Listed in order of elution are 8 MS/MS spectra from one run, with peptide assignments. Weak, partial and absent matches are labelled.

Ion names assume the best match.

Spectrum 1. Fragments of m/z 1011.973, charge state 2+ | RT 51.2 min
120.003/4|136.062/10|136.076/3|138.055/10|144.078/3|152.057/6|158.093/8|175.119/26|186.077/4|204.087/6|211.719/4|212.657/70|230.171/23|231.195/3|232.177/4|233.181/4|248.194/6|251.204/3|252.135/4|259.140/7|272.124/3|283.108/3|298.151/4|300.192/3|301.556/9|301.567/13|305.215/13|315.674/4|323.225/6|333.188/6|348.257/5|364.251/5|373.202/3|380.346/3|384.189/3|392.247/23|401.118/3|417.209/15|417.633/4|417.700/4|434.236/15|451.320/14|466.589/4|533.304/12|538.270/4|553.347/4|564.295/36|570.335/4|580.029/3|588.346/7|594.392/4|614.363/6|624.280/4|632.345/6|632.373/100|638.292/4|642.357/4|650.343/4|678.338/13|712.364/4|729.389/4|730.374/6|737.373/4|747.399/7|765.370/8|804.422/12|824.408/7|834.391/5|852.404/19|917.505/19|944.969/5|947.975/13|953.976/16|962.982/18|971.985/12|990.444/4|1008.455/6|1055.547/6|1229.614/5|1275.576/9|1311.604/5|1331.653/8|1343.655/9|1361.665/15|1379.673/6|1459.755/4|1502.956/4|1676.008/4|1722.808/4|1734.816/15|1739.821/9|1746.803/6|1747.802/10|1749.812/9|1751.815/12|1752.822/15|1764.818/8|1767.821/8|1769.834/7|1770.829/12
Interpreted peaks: y1 +R = 175.119, y3 +GT = 333.188, y4 +T = 434.236, y5 +V = 533.304, y6 +V = 632.373, y7 +D = 747.399, y8 +G = 804.422, y9 +L = 917.505, b1 +(tmtpro)-S = 392.247, b3 +GD = 564.295, b4 +N = 678.338, b5 +S = 765.370, b6 +S = 852.404, y1-NH3 = 158.093, y2-NH3 = 259.140, y4-NH3 = 417.209, y6-H2O = 614.363, y7-H2O = 729.389, y7-NH3 = 730.374, y14-H3PO4 = 1361.665, b6-H2O = 834.391, b8-H3PO4 = 1008.455, a1 = 364.251, a4 = 650.343, a5 = 737.373, a6 = 824.408, precursor-H3PO4++ = 962.982, int GDV = 272.124, int VVT = 300.192, whole tag = 305.215
What it could be:
* (tmtpro)-SGDNSSSS(ph)LGDVVTGTR: likely, 70%
* (tmtpro)-SGDNSSS(ph)SLGDVVTGTR: unlikely, 20%
* (tmtpro)-SGDNSS(ph)SSLGDVVTGTR: unlikely, 5%

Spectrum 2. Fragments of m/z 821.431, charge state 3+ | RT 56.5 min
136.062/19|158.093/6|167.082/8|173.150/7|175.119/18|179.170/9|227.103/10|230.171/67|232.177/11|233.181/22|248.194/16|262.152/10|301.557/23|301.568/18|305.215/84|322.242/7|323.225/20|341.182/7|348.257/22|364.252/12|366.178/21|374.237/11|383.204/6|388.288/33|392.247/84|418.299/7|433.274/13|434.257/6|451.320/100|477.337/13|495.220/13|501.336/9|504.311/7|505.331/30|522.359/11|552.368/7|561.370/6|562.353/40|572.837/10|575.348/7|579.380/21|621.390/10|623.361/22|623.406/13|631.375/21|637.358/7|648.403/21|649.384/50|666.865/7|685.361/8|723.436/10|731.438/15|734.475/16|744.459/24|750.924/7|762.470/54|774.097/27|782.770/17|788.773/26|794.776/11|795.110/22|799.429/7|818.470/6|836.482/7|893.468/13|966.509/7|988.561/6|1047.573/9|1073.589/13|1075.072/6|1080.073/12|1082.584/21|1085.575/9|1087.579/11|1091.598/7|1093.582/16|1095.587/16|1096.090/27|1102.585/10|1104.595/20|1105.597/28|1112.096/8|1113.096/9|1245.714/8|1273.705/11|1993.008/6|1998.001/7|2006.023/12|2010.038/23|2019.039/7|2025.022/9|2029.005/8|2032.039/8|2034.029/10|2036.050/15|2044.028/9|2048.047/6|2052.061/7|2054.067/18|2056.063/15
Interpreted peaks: y1 +K(tmtpro) = 451.320, y2 +Q = 579.380, b1 +(tmtpro)-S = 392.247, b2 +I = 505.331, b3 +G = 562.353, b4 +S = 649.384, b5 +L = 762.470, b7 +PE = 988.561, b8++ +R = 572.837, b9 +E = 1273.705, b9++ = 637.358, y2-H2O = 561.370, y3-H3PO4 = 648.403, y5-H3PO4 = 836.482, y8-H3PO4 = 1091.598, b4-H2O = 631.375, b5-H2O = 744.459, b13-H2O++ = 799.429, b15-H3PO4++ = 893.468, a1 = 364.252, a2 = 477.337, a4 = 621.390, a5 = 734.475, a9 = 1245.714, precursor-H3PO4+++ = 788.773, int PER = 383.204, whole tag = 305.215
What it could be:
* (tmtpro)-SIGSLPEREPSASTS(ph)QK(tmtpro): probable, 85%
* (tmtpro)-SIGSLPEREPSAS(ph)TSQK(tmtpro): unlikely, 10%

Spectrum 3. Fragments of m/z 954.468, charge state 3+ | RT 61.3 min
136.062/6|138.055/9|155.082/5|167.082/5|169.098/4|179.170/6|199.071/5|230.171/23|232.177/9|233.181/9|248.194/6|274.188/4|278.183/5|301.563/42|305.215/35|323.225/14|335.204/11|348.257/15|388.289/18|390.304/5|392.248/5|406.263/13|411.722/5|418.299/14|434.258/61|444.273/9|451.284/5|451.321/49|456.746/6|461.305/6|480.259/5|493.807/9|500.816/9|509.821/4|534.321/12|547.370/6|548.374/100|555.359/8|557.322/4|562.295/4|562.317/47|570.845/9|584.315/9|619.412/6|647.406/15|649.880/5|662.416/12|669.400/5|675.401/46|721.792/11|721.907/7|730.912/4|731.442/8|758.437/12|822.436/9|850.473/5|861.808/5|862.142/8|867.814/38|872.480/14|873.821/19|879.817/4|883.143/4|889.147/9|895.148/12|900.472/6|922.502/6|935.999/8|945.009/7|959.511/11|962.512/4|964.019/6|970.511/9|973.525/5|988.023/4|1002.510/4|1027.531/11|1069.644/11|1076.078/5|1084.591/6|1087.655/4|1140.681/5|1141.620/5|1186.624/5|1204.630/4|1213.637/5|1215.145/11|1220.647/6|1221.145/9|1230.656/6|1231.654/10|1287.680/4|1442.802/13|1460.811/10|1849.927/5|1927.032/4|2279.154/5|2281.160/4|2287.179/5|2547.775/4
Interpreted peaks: y1 +K(tmtpro) = 451.321, y2 +P = 548.374, y3 +N = 662.416, b1 +(tmtpro)-E = 434.258, b2 +Q = 562.317, b3 +L = 675.401, b4 +M(ox) = 822.436, y4-H3PO4 = 731.442, y5-H3PO4++ = 444.273, y6-H3PO4++ = 500.816, y7-H3PO4 = 1087.655, y7-H2O++ = 584.315, y12-H3PO4 = 1460.811, y12-H3PO4++ = 730.912, b4-CH4SO = 758.437, b5-CH4SO = 872.480, a1 = 406.263, a2 = 534.321, a3 = 647.406, whole tag = 305.215
What it could be:
* (tmtpro)-EQLM(ox)NS(ph)SLGSGTASLRS(ph)NPK(tmtpro): possible, 60%
* (tmtpro)-EQLM(ox)NSS(ph)LGSGTASLRS(ph)NPK(tmtpro): unlikely, 30%

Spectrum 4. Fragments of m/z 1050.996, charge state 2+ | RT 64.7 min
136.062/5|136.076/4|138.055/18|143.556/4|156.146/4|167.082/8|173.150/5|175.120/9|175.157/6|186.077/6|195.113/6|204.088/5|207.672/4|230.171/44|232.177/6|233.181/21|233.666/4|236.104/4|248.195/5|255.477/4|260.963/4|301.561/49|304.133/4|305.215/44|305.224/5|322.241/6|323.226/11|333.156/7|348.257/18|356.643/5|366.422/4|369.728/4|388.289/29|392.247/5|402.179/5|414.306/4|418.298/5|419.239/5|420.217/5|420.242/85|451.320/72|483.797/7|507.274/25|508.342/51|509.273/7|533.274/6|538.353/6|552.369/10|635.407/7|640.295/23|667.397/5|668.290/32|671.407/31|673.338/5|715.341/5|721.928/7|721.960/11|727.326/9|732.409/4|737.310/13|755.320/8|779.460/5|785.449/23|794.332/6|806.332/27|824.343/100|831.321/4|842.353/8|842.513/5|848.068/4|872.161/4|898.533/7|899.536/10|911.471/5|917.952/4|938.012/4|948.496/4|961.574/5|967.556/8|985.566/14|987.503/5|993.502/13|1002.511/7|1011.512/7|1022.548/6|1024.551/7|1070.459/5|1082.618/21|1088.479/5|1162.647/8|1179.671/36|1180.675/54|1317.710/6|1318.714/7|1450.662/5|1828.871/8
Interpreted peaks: y1 +K[+304.2071] = 451.320, y2 +G = 508.342, y3 +Y = 671.407, y4 +N = 785.449, y5 +L = 898.533, y6 +S = 985.566, y7 +P = 1082.618, y8 +P = 1179.671, b1 +[+304.2071]-D = 420.242, b2 +S = 507.274, b3 +C[+58.0055] = 668.290, b4 +S = 755.320, y6-H2O = 967.556, y8-NH3 = 1162.647, b4-H2O = 737.310, b5-H3PO4 = 824.343, a1 = 392.247, a3 = 640.295, a4 = 727.326, int PP = 195.113, int PPSLN = 509.273, Imm-Y = 136.076, whole tag = 305.215
What it could be:
* [+304.2071]-DSC[+58.0055]SS[+79.9663]PPSLNYGK[+304.2071]: probable, 90%

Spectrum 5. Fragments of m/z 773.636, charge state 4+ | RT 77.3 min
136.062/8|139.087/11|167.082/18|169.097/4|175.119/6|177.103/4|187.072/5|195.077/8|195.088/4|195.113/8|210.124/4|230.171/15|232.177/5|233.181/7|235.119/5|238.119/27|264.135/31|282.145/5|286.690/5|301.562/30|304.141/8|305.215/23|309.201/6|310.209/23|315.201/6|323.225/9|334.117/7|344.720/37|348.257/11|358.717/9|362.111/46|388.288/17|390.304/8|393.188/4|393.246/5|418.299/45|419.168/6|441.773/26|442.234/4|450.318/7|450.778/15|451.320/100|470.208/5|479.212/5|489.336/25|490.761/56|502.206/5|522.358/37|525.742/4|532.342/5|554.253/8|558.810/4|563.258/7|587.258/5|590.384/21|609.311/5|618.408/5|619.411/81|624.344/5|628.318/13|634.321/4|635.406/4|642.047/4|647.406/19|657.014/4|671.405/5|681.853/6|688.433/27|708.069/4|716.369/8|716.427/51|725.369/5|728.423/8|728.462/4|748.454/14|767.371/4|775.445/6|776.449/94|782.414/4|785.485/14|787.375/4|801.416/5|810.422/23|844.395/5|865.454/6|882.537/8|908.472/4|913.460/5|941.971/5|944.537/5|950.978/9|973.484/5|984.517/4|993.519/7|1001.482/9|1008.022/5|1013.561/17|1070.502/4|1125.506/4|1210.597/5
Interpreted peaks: y1 +K(tmtpro) = 451.320, y2 +A = 522.358, y3 +P = 619.411, y3++ = 310.209, y5++ +PS(ph) = 442.234, y6++ +P = 490.761, y11++ = 716.369, b1 +(tmtpro)-L = 418.299, b2 +A = 489.336, b3 +T = 590.384, b4 +G = 647.406, b5 +E = 776.449, b7 +PA = 944.537, y4-H3PO4 = 688.433, y4-H3PO4++ = 344.720, y5-H3PO4 = 785.485, y5-H2O = 865.454, y5-H3PO4++ = 393.246, y6-H3PO4 = 882.537, y6-H3PO4++ = 441.773, b8-H3PO4 = 1013.561, b10-H3PO4++ = 624.344, b11-H3PO4++ = 681.853, b12-H3PO4++ = 725.369, b14-H3PO4++ = 810.422, b17-H3PO4++ = 950.978, a1 = 390.304, a5 = 748.454, int PA = 169.097, int GE = 187.072, int GH = 195.088, int PP = 195.113, int PH = 235.119, int PPS(ph) = 362.111, whole tag = 305.215
What it could be:
* (tmtpro)-LATGEPAS(ph)PHDSLGHSGLPPS(ph)PAK(tmtpro): confident, 99%

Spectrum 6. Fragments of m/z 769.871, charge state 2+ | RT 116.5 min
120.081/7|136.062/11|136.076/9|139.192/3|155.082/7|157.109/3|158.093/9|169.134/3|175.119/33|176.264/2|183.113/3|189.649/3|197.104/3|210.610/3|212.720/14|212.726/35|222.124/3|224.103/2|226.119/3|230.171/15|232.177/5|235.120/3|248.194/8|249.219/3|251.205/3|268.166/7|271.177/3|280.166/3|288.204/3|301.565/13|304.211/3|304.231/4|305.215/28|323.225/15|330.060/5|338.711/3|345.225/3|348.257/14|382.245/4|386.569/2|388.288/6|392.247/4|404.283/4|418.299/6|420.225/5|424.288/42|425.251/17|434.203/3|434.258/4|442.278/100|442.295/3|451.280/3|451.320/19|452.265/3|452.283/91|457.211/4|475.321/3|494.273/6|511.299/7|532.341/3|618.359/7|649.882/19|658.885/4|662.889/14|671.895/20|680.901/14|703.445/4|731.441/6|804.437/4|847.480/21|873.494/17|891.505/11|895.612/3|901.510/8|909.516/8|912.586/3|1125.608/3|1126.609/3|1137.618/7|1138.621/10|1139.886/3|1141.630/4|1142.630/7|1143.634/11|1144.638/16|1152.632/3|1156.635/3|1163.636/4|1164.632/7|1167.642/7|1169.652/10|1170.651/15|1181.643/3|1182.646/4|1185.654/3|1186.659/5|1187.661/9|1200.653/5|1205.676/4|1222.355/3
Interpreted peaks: y1 +R = 175.119, y2 +L = 288.204, y3 +G = 345.225, y4 +P = 442.278, b1 +(tmtpro)-F = 452.283, y1-H2O = 157.109, y1-NH3 = 158.093, y2-NH3 = 271.177, y4-NH3 = 425.251, y5-H3PO4 = 511.299, b3-H3PO4 = 618.359, b4-H3PO4 = 731.441, a1 = 424.288, int PGL = 268.166, Imm-F = 120.081, whole tag = 305.215
What it could be:
* (tmtpro)-FPS(ph)LTS(ph)PGLR: probable, 95%

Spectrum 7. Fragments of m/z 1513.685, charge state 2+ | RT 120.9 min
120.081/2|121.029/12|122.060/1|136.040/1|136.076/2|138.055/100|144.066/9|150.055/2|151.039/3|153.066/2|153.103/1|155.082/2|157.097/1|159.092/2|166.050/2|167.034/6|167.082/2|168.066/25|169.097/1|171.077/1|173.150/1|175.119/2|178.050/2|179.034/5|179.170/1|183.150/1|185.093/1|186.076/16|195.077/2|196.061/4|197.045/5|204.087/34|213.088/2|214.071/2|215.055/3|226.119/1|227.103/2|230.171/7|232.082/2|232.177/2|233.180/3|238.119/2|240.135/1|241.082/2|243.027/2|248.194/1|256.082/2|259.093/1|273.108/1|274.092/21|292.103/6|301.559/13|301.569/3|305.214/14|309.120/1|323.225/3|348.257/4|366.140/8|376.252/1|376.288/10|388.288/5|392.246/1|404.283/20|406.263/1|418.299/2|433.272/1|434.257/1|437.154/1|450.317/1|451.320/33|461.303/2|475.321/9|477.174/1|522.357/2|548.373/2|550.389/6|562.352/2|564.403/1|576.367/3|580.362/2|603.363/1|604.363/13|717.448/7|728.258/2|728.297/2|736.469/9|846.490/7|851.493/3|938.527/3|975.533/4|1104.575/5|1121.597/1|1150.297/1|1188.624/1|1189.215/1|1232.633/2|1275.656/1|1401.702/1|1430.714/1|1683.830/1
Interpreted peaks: y1 +K(tmtpro) = 451.320, y2 +V = 550.389, y3 +W = 736.469, y4 +D = 851.493, y5 +S = 938.527, y7 +SY = 1188.624, y8 +S = 1275.656, b1 +(tmtpro)-V = 404.283, b2 +A = 475.321, b3 +E = 604.363, b4 +L = 717.448, b5 +E = 846.490, b6 +E = 975.533, b7 +E = 1104.575, b8 +Q = 1232.633, y10-H3PO4 = 1401.702, a1 = 376.288, a3 = 576.367, Imm-Y = 136.076, Imm-W = 159.092, whole tag = 305.214
What it could be:
* (tmtpro)-VAELEEEQS(ph)QGS(ph)SSYSDWVK(tmtpro): probable, 90%
* (tmtpro)-VAELEEEQS(ph)QGSS(ph)SYSDWVK(tmtpro): unlikely, 5%

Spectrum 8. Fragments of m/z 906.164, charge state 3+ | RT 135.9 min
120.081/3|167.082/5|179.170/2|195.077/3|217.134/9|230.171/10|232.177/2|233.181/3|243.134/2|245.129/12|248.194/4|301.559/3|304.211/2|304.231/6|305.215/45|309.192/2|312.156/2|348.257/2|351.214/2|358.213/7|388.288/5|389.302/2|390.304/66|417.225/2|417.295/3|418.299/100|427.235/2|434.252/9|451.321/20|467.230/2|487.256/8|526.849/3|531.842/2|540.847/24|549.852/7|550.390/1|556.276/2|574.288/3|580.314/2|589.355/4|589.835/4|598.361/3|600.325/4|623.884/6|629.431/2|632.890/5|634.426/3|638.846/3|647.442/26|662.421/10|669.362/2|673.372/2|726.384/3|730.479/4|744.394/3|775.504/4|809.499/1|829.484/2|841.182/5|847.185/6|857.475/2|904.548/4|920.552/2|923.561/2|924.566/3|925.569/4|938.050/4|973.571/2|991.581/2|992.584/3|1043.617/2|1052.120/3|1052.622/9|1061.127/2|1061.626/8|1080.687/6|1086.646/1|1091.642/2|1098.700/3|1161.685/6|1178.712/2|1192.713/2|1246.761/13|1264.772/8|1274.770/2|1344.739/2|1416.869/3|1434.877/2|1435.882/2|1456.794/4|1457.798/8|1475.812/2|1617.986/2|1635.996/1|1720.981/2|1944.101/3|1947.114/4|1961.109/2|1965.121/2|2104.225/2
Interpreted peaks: y1 +K(tmtpro) = 451.321, y2 +V = 550.390, y3 +P = 647.442, y7++ = 589.835, b1 +(tmtpro)-I = 418.299, b3 +PF = 662.421, b4 +L = 775.504, b5 +E = 904.548, b6 +S = 991.581, b8 +LG = 1161.685, b9 +L = 1274.770, y3-H2O = 629.431, y4-H3PO4 = 730.479, y7-H3PO4 = 1080.687, y7-H3PO4++ = 540.847, y9-H3PO4 = 1344.739, b6-H2O = 973.571, b7-H2O = 1086.646, a1 = 390.304, a3 = 634.426, int PF-CO = 217.134, int LE = 243.134, int PF = 245.129, int PPR = 351.214, int PFL = 358.213, int PFLE = 487.256, int PFLES = 574.288, Imm-F = 120.081, whole tag = 305.215, b6 13C = 992.584
What it could be:
* (tmtpro)-IPFLESLGLPS(ph)PPRT(ph)PVK(tmtpro): probable, 85%
* (tmtpro)-IPFLES(ph)LGLPSPPRT(ph)PVK(tmtpro): unlikely, 15%

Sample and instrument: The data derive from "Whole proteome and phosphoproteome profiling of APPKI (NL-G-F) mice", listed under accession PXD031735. The sample is from Mus musculus. Brain proteome and phosphoproteome of APP knock-in (NL-G-F) mice were profiled with TMT labelling and compared with wild type controls to understand molecular changes in amyloid pathology. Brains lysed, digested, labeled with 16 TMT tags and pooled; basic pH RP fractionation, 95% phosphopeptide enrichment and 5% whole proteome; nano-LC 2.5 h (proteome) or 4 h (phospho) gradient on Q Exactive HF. The sample: material: brain. The proteins were cleaved with trypsin. The fragmentation method was HCD, and the measurements were made on Q Exactive HF.